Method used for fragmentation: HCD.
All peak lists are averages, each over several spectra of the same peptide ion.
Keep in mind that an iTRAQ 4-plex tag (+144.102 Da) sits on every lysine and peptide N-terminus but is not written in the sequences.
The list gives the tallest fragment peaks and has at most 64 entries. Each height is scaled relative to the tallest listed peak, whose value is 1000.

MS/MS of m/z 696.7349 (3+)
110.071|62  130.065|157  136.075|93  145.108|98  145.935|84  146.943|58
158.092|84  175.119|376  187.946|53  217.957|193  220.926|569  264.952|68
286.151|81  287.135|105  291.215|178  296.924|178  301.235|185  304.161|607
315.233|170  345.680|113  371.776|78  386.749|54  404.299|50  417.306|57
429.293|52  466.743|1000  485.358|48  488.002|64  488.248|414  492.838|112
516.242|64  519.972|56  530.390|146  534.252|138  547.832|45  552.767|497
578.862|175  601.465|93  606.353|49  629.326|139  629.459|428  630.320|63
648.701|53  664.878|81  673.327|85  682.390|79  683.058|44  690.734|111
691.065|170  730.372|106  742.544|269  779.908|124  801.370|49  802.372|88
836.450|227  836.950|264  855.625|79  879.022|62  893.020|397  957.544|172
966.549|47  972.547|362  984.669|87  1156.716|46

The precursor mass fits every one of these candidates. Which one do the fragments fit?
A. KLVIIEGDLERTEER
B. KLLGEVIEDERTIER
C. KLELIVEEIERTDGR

The answer is A.

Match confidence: high, 99%
Peak labels:
175.12	y(1)
304.16	y(2)
534.25	y(4)
345.68	y(5)^2+
466.74	y(7)^2+
552.77	y(9)^2+
730.37	y(12)^2+
779.91	y(13)^2+
836.45	y(14)^2+
417.31	b(1)
530.39	b(2)
629.46	b(3)
315.23	b(3)^2+
742.54	b(4)
371.78	b(4)^2+
855.63	b(5)
984.67	b(6)
492.84	b(6)^2+
1156.72	b(8)
578.86	b(8)^2+
893.02	b(13)^2+
957.54	b(14)^2+
158.09	y(1)-17
286.15	y(2)-18
287.14	y(2)-17
516.24	y(4)-18
673.33	y(5)-17
802.37	y(6)-17
601.47	a(3)
690.73	p-18^3+
691.07	p-17^3+
145.11	tag ion
836.95	y(14)^2+ iso1